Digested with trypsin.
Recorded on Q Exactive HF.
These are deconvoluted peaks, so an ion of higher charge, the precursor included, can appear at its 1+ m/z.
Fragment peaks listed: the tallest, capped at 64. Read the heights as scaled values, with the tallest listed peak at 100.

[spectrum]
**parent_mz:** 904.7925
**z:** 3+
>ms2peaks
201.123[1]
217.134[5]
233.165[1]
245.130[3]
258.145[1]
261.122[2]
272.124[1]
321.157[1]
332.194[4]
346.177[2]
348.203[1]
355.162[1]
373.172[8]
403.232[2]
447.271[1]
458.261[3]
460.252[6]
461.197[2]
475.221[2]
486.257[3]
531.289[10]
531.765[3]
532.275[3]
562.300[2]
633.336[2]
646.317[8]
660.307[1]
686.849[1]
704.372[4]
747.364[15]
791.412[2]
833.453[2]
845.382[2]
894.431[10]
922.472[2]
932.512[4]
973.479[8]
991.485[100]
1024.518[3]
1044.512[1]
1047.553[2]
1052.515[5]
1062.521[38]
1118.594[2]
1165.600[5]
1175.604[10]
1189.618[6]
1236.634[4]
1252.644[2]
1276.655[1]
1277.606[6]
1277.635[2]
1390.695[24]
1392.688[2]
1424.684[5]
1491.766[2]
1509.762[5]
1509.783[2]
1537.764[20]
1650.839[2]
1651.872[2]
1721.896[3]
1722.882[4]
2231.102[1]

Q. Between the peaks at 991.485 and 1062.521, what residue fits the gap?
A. Here the gap is 71.036, a match for alanine (A) with its residue mass of 71.037.

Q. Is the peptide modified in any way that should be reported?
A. No, none.

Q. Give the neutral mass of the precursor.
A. 2711.356 Da, which is the difference m/z − 1.00728 multiplied by 3.

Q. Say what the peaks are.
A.
y4	332.194
y5	403.232
y6	460.252
y7	531.289
y8	646.317
y9	747.364
y10	894.431
y11	991.485
y12	1062.521
y12^2+	531.765
y13	1175.604
b3	258.145
b4	373.172
b5	486.257
b8	833.453
b9	932.512
b10	1047.553
b11	1118.594
b12	1189.618
b13	1276.655
b15	1390.695
b16	1537.764
b17	1650.839
b18	1721.896
y2-NH3	201.123
y11-H2O	973.479
y12-H2O	1044.512
b4-H2O	355.162
b15-H2O^2+	686.849
a5	458.261
a16	1509.762
internal-PF-CO	217.134
internal-PF	245.130
internal-GVD	272.124
internal-PFT	346.177
internal-PIH	348.203
internal-PIHV	447.271
internal-PIHVD	562.300
internal-PIHVDA	633.336

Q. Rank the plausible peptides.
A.
- TGVDIPIHVDAASGGFIAPFTDAGAGGAK (99%)

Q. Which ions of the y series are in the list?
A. y4, y5, y6, y7, y8, y9, y10, y11, y12 and y13.

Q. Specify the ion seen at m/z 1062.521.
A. That peak, m/z 1062.521, is y12: the last 12 residues (APFTDAGAGGAK), charge 1+.